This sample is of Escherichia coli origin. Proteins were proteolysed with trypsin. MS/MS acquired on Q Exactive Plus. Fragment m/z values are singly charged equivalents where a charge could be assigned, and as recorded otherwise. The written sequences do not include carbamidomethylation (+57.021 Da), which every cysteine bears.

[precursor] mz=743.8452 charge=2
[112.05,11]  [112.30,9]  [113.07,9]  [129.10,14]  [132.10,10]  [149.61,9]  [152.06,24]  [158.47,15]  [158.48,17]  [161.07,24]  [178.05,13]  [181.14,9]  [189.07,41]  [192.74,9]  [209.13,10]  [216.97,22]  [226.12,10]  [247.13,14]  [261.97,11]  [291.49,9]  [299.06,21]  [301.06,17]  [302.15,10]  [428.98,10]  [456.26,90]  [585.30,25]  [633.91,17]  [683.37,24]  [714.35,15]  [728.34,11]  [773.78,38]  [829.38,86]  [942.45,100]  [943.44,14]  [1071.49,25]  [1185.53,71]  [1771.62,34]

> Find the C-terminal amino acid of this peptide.
Arginine, R.

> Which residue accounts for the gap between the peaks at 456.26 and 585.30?
Gap 129.04: glutamate (E), residue mass 129.04.

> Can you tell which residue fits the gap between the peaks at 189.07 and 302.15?
Difference 113.08, in line with leucine or isoleucine (L/I) (residue mass 113.08).

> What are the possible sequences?
GMLNELDEEPSPR - very strong, 99%

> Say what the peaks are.
161.07 (a2), 189.07 (b2), 302.15 (b3), 456.26 (y4), 585.30 (y5), 714.35 (y6), 829.38 (y7), 942.45 (y8), 1071.49 (y9), 1185.53 (y10)

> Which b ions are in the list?
b2 and b3.